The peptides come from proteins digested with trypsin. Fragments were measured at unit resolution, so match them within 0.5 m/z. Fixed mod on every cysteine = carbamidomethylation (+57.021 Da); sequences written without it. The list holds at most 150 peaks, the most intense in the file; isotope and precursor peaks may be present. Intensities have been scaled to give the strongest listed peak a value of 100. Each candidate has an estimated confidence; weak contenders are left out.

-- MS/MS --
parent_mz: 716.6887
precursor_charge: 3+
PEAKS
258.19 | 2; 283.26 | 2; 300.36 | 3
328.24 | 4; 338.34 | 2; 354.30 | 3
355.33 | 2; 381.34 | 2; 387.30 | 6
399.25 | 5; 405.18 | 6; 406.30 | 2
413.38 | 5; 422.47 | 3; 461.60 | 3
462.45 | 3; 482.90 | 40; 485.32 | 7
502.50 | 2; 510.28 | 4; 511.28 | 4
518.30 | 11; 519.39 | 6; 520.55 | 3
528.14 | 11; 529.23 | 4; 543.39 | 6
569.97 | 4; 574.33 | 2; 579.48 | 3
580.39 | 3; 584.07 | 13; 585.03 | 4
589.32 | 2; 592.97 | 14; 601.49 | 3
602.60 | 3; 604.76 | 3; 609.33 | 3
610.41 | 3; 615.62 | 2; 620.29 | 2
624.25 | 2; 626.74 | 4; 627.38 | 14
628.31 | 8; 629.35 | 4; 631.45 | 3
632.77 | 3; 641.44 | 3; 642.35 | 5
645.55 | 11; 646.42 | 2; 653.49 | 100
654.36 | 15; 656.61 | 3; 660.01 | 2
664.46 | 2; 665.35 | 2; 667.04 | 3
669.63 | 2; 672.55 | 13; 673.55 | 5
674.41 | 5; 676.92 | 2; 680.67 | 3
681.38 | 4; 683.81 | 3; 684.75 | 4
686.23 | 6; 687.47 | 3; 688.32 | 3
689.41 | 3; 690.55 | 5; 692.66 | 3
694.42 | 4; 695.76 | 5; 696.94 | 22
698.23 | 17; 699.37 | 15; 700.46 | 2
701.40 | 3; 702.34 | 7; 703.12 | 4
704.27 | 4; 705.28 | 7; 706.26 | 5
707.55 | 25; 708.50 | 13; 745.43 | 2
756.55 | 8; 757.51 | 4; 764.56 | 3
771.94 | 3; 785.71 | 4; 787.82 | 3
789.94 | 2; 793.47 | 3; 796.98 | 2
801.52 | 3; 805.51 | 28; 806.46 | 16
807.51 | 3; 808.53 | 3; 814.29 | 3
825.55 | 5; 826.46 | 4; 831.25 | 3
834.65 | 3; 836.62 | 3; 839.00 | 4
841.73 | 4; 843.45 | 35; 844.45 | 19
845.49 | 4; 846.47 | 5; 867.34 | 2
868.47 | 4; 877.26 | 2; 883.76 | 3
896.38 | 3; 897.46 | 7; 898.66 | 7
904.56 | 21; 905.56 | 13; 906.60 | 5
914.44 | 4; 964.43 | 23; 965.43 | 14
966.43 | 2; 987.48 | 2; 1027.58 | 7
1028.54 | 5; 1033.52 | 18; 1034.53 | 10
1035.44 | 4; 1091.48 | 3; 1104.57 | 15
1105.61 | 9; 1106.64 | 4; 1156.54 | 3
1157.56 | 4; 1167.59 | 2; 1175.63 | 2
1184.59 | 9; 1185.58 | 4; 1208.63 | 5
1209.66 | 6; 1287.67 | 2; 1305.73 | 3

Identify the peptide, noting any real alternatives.
RVVTWNSPPFPGDDLEYR - 0.99

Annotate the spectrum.
482.90 = y8++ | 584.07 = b10-H2O++ | 592.97 = b10++ | 642.35 = b5 | 653.49 = y11++ | 696.94 = y12++ | 843.45 = b7 | 844.45 = b7 isotope | 867.34 = y7 | 964.43 = y8 | 965.43 = y8 isotope | 1184.59 = b10 | 1185.58 = b10 isotope | 1208.63 = y10

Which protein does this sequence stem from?
Fibronectin type-III domain-containing protein 3a (CGI_10021659, K1Q9V5), residues 222 to 239.

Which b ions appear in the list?
b5, b7 and b10.

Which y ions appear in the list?
y7, y8, y10, y11 and y12.